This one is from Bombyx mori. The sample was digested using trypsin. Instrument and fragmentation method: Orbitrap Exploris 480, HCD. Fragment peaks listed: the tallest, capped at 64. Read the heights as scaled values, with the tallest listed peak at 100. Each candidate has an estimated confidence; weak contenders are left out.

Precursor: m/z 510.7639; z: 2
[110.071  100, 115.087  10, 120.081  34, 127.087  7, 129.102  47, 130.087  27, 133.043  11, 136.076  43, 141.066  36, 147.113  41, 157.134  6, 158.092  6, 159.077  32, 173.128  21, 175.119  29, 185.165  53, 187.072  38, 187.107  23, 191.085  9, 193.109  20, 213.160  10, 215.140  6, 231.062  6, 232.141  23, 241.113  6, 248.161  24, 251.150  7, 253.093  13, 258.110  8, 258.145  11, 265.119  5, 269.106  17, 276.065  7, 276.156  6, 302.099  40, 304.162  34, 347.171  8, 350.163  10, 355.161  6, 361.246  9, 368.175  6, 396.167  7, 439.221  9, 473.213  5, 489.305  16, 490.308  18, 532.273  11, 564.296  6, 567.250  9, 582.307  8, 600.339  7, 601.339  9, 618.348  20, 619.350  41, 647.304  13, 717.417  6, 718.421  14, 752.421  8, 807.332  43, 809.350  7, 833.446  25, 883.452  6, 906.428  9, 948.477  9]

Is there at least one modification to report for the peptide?
None.

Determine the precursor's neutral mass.
Computed: 1019.513 Da. Method: (m/z − 1.00728) × 2.

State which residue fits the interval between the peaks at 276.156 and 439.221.
Delta = 163.065; match: tyrosine (Y) (residue mass 163.063).

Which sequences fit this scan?
1. HMVTLYEK (99%)

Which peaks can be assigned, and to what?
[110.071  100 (imm. H), 115.087  10 (n/a), 120.081  34 (n/a), 127.087  7 (n/a), 129.102  47 (y1-H2O), 130.087  27 (y1-NH3), 133.043  11 (n/a), 136.076  43 (imm. Y), 141.066  36 (n/a), 147.113  41 (y1), 157.134  6 (n/a), 158.092  6 (n/a), 159.077  32 (n/a), 173.128  21 (n/a), 175.119  29 (n/a), 185.165  53 (n/a), 187.072  38 (n/a), 187.107  23 (n/a), 191.085  9 (n/a), 193.109  20 (n/a), 213.160  10 (n/a), 215.140  6 (n/a), 231.062  6 (n/a), 232.141  23 (n/a), 241.113  6 (a2), 248.161  24 (n/a), 251.150  7 (n/a), 253.093  13 (n/a), 258.110  8 (n/a), 258.145  11 (y2-H2O), 265.119  5 (n/a), 269.106  17 (b2), 276.065  7 (n/a), 276.156  6 (y2), 302.099  40 (n/a), 304.162  34 (n/a), 347.171  8 (n/a), 350.163  10 (b3-H2O), 355.161  6 (n/a), 361.246  9 (n/a), 368.175  6 (b3), 396.167  7 (n/a), 439.221  9 (y3), 473.213  5 (n/a), 489.305  16 (n/a), 490.308  18 (n/a), 532.273  11 (n/a), 564.296  6 (b5-H2O), 567.250  9 (n/a), 582.307  8 (b5), 600.339  7 (n/a), 601.339  9 (n/a), 618.348  20 (n/a), 619.350  41 (n/a), 647.304  13 (n/a), 717.417  6 (n/a), 718.421  14 (n/a), 752.421  8 (y6), 807.332  43 (n/a), 809.350  7 (n/a), 833.446  25 (n/a), 883.452  6 (y7), 906.428  9 (n/a), 948.477  9 (n/a)]

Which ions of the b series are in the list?
b2, b3 and b5.

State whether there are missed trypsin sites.
Missed sites: 0.

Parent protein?
Signal recognition particle receptor alpha subunit (778512, Q0N2R5), residues 458 to 465.